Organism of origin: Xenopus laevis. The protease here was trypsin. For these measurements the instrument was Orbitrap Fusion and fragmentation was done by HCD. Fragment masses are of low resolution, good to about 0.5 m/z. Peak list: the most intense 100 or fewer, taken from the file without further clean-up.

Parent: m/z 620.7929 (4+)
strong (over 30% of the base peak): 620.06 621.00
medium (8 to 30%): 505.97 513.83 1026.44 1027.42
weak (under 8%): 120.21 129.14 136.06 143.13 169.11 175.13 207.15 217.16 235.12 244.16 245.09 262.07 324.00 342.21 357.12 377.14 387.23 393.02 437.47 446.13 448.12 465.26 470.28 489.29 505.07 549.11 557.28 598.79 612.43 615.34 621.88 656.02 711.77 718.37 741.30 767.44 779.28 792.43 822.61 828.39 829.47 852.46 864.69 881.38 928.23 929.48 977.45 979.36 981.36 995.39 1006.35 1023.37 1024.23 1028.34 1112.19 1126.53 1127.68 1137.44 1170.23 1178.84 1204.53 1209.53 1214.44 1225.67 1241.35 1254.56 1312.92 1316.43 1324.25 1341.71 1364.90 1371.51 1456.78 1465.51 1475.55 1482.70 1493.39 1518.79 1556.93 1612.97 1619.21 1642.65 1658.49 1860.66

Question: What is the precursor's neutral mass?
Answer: With 1.00728 as the proton mass, (m/z − 1.00728) × 4 = 2479.142 Da.

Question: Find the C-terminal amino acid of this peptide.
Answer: Arginine, i.e. R.

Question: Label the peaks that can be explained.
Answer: {"175.13": "y1 +R", "792.43": "y6", "929.48": "y7 +H", "1026.44": "y8 +P", "513.83": "y8 2+", "598.79": "y10 2+ +AV", "656.02": "y11 2+ +N", "143.13": "b2 +AA", "465.26": "b5 +ANH", "779.28": "b8 +NAE", "1023.37": "b10 +ED", "448.12": "b5-NH3", "1006.35": "b10-NH3", "767.44": "b15-H2O 2+", "995.39": "a10", "120.21": "imm(F)", "1024.23": "b10 M+1", "1027.42": "y8 M+1"}

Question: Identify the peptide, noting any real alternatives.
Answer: AAANHNAEEDFNAVPHSFVFHR
Chance of being right: 99%

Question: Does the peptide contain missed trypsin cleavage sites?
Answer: There are none.

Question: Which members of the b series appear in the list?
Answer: b2, b5, b8 and b10.